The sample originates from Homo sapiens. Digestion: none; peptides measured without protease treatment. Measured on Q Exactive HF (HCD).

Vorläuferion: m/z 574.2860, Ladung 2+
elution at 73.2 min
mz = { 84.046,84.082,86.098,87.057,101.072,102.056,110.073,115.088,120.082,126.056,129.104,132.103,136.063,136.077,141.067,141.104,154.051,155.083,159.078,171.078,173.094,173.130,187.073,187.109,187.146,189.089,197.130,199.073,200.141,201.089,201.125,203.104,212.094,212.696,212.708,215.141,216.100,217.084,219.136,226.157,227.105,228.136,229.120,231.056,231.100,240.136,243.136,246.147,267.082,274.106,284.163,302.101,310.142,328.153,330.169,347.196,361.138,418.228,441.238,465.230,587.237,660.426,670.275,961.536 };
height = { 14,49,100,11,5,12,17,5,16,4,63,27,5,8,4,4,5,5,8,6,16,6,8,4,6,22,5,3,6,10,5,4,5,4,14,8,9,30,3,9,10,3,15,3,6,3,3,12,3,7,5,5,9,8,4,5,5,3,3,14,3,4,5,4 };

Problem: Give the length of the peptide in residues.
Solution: 11 residues.

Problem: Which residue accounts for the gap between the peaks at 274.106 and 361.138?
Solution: Gap 87.032: serine (S), residue mass 87.032.

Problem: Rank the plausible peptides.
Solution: SEGSPETLTNL, probability 99%

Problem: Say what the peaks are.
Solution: 132.103 = y1; 246.147 = y2; 347.196 = y3; 217.084 = b2; 274.106 = b3; 361.138 = b4; 587.237 = b6; 228.136 = y2-H2O; 229.120 = y2-NH3; 330.169 = y3-NH3; 199.073 = b2-H2O; 670.275 = b7-H2O; 189.089 = a2; 310.142 = int(PET-H2O); 328.153 = int(PET); 441.238 = int(PETL); 84.046 = imm(E-H2O); 86.098 = imm(L/I); 87.057 = imm(N); 102.056 = imm(E)

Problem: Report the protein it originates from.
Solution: Very-long-chain (3R)-3-hydroxyacyl-CoA dehydratase 3 (HACD3, Q9P035), residues 135 to 145.

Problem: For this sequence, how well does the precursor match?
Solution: Calculated m/z 574.2775 implies an error of +14.8 ppm.

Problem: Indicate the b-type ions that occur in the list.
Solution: b2, b3, b4 and b6.